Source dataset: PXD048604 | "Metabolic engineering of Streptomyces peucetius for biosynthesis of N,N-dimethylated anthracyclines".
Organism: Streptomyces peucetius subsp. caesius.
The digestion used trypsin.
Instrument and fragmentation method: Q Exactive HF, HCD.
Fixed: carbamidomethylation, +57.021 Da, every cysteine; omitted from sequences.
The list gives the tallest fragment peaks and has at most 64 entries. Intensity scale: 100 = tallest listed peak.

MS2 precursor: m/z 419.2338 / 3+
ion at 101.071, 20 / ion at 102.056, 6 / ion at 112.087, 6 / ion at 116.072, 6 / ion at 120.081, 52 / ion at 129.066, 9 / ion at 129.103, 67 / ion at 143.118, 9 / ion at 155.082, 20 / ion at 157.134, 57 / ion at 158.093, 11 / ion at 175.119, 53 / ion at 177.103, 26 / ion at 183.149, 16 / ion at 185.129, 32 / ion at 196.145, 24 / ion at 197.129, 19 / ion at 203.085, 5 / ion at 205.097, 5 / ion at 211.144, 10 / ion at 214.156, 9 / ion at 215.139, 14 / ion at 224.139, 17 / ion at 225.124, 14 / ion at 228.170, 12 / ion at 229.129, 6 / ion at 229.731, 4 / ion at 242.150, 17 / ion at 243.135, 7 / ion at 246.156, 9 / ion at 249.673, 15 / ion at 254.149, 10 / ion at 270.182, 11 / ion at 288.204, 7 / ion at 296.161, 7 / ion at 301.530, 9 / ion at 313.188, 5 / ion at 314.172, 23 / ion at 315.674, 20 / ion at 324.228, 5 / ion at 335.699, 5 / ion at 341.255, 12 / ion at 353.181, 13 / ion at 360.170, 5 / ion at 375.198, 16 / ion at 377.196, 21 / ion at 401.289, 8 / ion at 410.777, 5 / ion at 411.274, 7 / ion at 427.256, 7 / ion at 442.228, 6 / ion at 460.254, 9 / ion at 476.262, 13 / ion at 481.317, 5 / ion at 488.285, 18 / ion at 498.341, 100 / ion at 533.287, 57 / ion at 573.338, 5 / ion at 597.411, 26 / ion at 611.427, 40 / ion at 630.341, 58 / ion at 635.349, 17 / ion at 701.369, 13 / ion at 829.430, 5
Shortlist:
- ALELQAPGVMAR - confident
Bonds covered: 10 of 11 | Species: Streptomyces peucetius | Observed mass: 1254.680 Da | Order not shown by the fragments: A1-L2
Fragment ions:
175.119	y1
246.156	y2
377.196	y3
476.262	y4
533.287	y5
630.341	y6
315.674	y6^2
701.369	y7
829.430	y8
185.129	b2
314.172	b3
427.256	b4
158.093	y1-17
229.129	y2-17
360.170	y3-17
296.161	b3-18
157.134	a2
254.149	internal PGV
313.188	internal LQA
442.228	internal ELQA
101.071	imm(Q)
102.056	imm(E)
112.087	imm(R-17)